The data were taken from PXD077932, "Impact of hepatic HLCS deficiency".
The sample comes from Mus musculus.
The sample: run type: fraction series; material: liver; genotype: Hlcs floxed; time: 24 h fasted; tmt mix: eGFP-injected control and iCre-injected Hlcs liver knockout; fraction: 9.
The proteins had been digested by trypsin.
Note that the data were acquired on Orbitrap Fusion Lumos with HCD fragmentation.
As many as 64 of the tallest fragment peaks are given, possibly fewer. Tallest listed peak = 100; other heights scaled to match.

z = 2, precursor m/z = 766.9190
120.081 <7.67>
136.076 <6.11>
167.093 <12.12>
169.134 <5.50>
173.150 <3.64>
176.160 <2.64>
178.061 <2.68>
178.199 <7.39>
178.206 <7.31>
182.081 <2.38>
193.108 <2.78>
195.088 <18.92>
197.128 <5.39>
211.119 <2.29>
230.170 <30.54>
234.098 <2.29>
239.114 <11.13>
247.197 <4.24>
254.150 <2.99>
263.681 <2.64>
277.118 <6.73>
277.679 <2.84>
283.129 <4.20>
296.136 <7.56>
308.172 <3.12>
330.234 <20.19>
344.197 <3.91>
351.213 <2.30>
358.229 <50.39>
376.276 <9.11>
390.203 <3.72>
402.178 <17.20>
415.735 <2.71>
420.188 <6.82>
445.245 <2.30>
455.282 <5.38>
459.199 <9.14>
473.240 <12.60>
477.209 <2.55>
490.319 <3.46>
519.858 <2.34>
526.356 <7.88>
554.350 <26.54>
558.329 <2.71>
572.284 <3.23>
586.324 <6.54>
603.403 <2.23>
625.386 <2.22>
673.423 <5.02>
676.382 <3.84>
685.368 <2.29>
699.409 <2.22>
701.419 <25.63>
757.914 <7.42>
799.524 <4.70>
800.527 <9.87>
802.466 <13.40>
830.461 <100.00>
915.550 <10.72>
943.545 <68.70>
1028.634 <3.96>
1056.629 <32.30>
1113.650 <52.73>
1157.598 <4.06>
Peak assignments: 182.081 y1 +Y | 283.129 y2 +T | 420.188 y3 +H | 477.209 y4 +G | 358.229 b1 +(tmt)-Q | 455.282 b2 +P | 554.350 b3 +V | 701.419 b4 +F | 830.461 b5 +E | 943.545 b6 +L | 1056.629 b7 +L | 1113.650 b8 +G | 676.382 b10^2+ +HT | 402.178 y3-H2O | 459.199 y4-H2O | 572.284 y5-H2O | 685.368 y6-H2O | 1157.598 y10-H2O | 330.234 a1 | 526.356 a3 | 673.423 a4 | 802.466 a5 | 915.550 a6 | 1028.634 a7 | 757.914 prec-H2O^2+ | 167.093 int GH-CO | 169.134 int PV-CO | 195.088 int GH | 197.128 int PV | 211.119 int HT-CO | 239.114 int HT | 277.118 int FE | 296.136 int GHT | 308.172 int LGH | 344.197 int PVF | 390.203 int FEL | 473.240 int PVFE | 586.324 int PVFEL | 699.409 int PVFELL | 120.081 imm(F) | 136.076 imm(Y) | 230.170 cleaved tag
Proposed sequence: (tmt)-QPVFELLGHTY
Est. probability: 99%
Modified residues: a TMT 6/10/11-plex tag on the N-terminus
Formula: C70[13C]4H110N15[15N]O19
Theoretical neutral mass: 1531.8238 Da
Intensity explained: 88%
Backbone bonds with an ion: 10 of 10
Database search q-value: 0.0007
Precursor neutral mass: 1531.823 Da
Residues whose order the peaks leave open: none